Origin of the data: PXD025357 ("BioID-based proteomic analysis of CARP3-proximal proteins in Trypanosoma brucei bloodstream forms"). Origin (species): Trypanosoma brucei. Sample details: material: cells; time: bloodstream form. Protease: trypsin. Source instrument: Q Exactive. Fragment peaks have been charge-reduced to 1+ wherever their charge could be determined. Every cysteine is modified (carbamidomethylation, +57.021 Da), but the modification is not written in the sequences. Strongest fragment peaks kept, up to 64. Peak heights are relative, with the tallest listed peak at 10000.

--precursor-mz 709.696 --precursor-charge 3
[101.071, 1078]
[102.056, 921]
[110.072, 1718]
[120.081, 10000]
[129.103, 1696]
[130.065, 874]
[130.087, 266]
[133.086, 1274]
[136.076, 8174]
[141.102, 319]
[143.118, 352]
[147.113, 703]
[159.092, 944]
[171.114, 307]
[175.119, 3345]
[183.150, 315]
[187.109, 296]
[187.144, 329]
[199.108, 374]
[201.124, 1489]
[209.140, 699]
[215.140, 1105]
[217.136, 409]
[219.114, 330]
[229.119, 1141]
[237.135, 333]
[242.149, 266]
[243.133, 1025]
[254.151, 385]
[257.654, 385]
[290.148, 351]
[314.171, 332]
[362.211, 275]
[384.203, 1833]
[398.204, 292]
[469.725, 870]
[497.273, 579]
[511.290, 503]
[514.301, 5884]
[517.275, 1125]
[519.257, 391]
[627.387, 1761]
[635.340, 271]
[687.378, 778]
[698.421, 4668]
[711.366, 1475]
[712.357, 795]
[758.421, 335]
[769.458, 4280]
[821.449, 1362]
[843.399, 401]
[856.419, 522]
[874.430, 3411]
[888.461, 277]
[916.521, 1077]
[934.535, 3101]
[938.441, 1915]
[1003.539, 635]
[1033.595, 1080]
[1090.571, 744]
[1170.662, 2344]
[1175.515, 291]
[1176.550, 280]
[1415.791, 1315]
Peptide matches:
- TPQALAEYYSSFAALPLER - almost certain, 99%
Molecular formula: C98H147N23O30; Backbone bonds with an ion: 13 of 18; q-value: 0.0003; From protein: Rab-GAP TBC domain-containing protein (Tb06.28P18.650, Q585N6); Taxon: Trypanosoma brucei; Precursor neutral mass: 2126.066 Da; Stretches of unproven order: T1-P2, Q3-A4, A6-E7, P16-E18
Ions assigned:
  120.081 immonium F
  136.076 immonium Y
  514.301 y4
  698.421 y6
  769.458 y7
  874.430 b8
  175.119 y1
  627.387 y5
  711.366 b7
  215.140 internal-LE-28
  101.071 immonium Q
  916.521 y8
  243.133 internal-LE
  102.056 immonium E
  1090.571 y10
  1003.539 y9
  497.273 y4-17
  856.419 b8-18
  511.290 b5
  257.654 y4^2
  199.108 b2
  290.148 internal-FAA
  314.171 internal-LAE
  219.114 internal-FA
  171.114 a2
  398.204 b4